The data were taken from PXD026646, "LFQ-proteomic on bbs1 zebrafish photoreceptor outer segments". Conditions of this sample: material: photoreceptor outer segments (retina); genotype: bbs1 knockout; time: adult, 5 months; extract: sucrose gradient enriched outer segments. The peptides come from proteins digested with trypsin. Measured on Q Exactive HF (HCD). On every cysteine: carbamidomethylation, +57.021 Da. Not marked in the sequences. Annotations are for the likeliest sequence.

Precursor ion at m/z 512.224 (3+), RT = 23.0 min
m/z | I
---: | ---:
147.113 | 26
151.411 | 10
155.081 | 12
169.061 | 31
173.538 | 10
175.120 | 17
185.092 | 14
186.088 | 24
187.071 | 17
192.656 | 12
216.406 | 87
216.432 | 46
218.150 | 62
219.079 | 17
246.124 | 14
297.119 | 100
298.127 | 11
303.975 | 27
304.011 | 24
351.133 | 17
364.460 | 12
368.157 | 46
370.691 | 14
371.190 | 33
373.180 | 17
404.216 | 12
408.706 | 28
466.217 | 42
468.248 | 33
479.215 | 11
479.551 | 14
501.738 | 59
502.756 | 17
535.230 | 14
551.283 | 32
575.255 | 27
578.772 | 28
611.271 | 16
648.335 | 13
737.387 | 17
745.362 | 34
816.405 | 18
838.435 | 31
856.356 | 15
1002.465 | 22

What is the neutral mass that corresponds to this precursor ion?
Subtract 1.00728 from the m/z and multiply the result by 3: 1533.650 Da.

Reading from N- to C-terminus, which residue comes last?
K = lysine.

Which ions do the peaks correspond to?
{"y(1)": 147.11, "b(2)-18": 169.06, "internal-GQ": 186.09, "b(2)": 187.07, "y(2)": 218.15, "internal-AM(+15.99)": 219.08, "b(3)-18": 297.12, "b(4)-18": 368.16, "y(7)^2+": 373.18, "y(4)": 404.22, "y(8)^2+": 408.71, "y(9)^2+": 466.22, "y(10)^2+": 501.74, "y(5)": 551.28, "y(11)^2+": 575.26, "y(7)": 745.36, "y(8)": 816.41, "y(10)": 1002.47}

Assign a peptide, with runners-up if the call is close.
EGQAM(+15.99)ADAGHFGEAK (prob. 99%)

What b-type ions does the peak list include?
b2.

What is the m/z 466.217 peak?
m/z 466.217 is y(9)^2+: the last 9 residues (DAGHFGEAK), charge 2+.

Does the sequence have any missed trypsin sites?
No.